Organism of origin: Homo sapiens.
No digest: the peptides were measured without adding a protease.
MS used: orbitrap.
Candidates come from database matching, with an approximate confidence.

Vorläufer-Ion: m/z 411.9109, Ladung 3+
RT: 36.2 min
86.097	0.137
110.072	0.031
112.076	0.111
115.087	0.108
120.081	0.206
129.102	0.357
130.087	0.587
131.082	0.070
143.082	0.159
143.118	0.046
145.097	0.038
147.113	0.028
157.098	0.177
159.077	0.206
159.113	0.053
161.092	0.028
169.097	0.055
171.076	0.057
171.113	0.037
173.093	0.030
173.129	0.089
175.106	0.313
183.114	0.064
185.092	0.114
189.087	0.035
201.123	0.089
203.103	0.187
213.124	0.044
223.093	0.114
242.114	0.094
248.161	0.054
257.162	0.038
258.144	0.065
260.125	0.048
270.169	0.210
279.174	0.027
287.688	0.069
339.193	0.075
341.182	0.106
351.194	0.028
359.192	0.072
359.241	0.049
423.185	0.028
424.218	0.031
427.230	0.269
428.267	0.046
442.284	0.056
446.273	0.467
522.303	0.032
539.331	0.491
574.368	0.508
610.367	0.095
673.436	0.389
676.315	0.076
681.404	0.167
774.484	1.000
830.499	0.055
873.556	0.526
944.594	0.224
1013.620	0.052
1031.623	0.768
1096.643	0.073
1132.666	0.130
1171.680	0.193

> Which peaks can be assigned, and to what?
359.241 y3+; 446.273 y4+; 574.368 y5+; 287.688 y5++; 673.436 y6+; 774.484 y7+; 873.556 y8+; 944.594 y9+; 1031.623 y10+; 1132.666 y11+; 203.103 b2+; 428.267 y4-H2O+; 279.174 y5-NH3++; 1013.620 y10-H2O+; 185.092 b2-H2O+; 175.106 a2+; 131.082 int(SA-CO); 143.118 int(AV-CO); 159.077 int(SA); 161.092 int(TS-CO); 171.076 int(TS-H2O); 171.113 int(AV); 173.129 int(VT-CO); 183.114 int(VT-H2O); 189.087 int(TS); 201.123 int(VT); 242.114 int(TSA-H2O); 258.144 int(SAV); 260.125 int(TSA); 359.192 int(TSAV); 86.097 imm(L/I)

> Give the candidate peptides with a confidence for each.
TTSAVTVKSAIR
How sure: 99%